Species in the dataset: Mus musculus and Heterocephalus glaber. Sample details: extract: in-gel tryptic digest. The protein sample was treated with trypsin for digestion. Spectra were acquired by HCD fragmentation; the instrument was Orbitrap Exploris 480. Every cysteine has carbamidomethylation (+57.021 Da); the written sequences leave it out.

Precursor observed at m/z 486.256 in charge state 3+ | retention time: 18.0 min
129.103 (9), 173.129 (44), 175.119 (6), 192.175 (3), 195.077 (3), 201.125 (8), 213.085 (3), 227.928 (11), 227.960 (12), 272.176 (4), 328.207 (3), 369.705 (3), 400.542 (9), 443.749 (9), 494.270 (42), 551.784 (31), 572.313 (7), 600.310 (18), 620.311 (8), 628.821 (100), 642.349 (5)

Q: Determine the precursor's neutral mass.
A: 1455.746 Da, calculated as (m/z − 1.00728) × 3.

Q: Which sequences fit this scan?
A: SLGPDTGTRPTQAR (confidence 99%)

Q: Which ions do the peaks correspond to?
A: a2 (173.129), y1 (175.119), b2 (201.125), PD internal (213.085), y11 3+ (400.542), y8 2+ (443.749), y9 2+ (494.270), y10 2+ (551.784), y5 (572.313), y11 2+ (600.310), y12-NH3 2+ (620.311), y12 2+ (628.821)